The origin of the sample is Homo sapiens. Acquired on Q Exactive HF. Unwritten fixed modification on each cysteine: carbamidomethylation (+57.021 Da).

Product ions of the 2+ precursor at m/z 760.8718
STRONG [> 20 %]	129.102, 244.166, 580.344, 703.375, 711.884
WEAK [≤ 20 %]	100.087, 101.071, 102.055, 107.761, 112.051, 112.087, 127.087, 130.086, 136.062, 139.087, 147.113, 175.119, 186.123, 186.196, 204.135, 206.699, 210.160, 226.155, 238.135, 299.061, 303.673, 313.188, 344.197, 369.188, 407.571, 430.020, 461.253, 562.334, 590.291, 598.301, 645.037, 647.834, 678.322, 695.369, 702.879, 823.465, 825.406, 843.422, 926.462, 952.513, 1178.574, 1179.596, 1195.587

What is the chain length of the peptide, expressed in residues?
13 residues.

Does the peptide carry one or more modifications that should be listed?
Yes, the following: phosphorylation on S11.

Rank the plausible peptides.
KVNEEKDGPIS(+79.97)PK
Confidence: firm

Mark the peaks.
y1 +K = 147.113, y2 +P = 244.166, y6 = 678.322, b7 = 843.422, y1-H2O = 129.102, y1-NH3 = 130.086, y2-H2O = 226.155, y3-H3PO4 = 313.188, y6-H3PO4 = 580.344, y7-H3PO4 = 695.369, y8-H3PO4 = 823.465, y9-H3PO4 = 952.513, y11-H3PO4 = 1195.587, y11-H3PO4++ = 598.301, y12-H3PO4++ = 647.834, b2-H2O = 210.160, b7-H2O = 825.406, b11-H3PO4 = 1179.596, precursor-H3PO4++ = 711.884, immonium E = 102.055

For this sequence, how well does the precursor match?
The m/z should be 760.8714 in theory, so the error is +0.5 ppm.

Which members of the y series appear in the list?
y1, y2 and y6.

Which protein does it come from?
PH-interacting protein (PHIP, Q8WWQ0), residues 901 to 913.

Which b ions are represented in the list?
b7.